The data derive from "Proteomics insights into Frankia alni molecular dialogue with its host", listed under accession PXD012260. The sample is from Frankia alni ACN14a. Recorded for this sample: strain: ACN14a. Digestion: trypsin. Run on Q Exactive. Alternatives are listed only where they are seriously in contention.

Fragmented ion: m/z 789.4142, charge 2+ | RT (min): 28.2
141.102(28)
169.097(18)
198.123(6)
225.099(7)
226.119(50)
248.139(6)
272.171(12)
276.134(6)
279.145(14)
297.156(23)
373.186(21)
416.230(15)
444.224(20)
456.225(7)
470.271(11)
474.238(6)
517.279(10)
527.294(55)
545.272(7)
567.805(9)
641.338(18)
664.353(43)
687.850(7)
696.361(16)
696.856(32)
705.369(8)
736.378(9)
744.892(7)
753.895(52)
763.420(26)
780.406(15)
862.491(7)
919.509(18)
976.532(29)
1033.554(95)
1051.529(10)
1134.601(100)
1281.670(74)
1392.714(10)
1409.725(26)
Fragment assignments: y2 = 272.17 | y4 = 470.27 | y5 = 527.29 | y6 = 664.35 | y7 = 763.42 | y8 = 862.49 | y9 = 919.51 | y10 = 976.53 | y11 = 1033.55 | y11++ = 517.28 | y12 = 1134.60 | y12++ = 567.81 | y13 = 1281.67 | y13++ = 641.34 | y14 = 1409.73 | y14++ = 705.37 | y15++ = 753.90 | b2 = 169.10 | b3 = 297.16 | b4 = 444.22 | b5 = 545.27 | b11 = 1051.53 | y14-H2O++ = 696.36 | y14-NH3++ = 696.86 | y15-H2O++ = 744.89 | b3-H2O = 279.15 | a2 = 141.10 | a4 = 416.23 | precursor-H2O++ = 780.41 | PQ-CO internal = 198.12 | PQ internal = 226.12 | QF-CO internal = 248.14 | QF internal = 276.13 | PQF internal = 373.19 | PQFT internal = 474.24
Best hit: APQFTGGGVVHGPTPR (confidence 99%)
Molecular formula: C70H108N22O20; Error: +1.8 ppm; Intensity explained: 96%; Bonds covered: 13 of 15; Order taken from the database: P13-T14, P15-R16